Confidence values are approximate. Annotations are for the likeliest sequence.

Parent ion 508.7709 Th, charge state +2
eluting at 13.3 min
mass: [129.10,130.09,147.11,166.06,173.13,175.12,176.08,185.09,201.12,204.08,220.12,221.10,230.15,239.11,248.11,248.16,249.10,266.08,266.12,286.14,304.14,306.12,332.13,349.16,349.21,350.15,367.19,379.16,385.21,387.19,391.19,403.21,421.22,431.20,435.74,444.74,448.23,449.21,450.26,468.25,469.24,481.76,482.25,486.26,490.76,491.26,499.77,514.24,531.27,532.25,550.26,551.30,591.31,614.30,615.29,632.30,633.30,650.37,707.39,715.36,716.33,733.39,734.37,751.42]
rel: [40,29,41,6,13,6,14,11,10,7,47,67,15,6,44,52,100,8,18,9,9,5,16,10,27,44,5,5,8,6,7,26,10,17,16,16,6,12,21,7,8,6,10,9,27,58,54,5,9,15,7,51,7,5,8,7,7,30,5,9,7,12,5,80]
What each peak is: y(1) +K = 147.11; y(2) +T = 248.16; y(3) +T = 349.21; y(4) +T = 450.26; y(5) +T = 551.30; y(6) +V = 650.37; y(7) +T = 751.42; y(8)^2 +H = 444.74; b(2) +QH = 266.12; y(1)-18 = 129.10; y(1)-17 = 130.09; y(2)-18 = 230.15; y(8)-18^2 = 435.74; b(2)-18 = 248.11; b(2)-17 = 249.10; b(3)-18 = 349.16; b(3)-17 = 350.15; b(4)-18 = 448.23; b(4)-17 = 449.21; b(5)-17 = 550.26; prec-18^2 = 499.77; int. TV-28 = 173.13; int. TV = 201.12; int. HT-18 = 221.10; int. HT = 239.11
Possible sequences:
1. QHTVTTTTK (confidence 0.99)
Modifications: none
Error: -2.5 ppm
Explained intensity: 64%
From protein: Major prion protein (PRNP, P04156)
Taxon: Homo sapiens

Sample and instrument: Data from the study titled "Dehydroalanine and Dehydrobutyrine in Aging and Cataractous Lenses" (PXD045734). This one is from Homo sapiens. Conditions of this sample: material: lens fiber cells; extract: urea-insoluble fraction. Proteins were digested with trypsin. Which instrument and fragmentation? Q Exactive and HCD.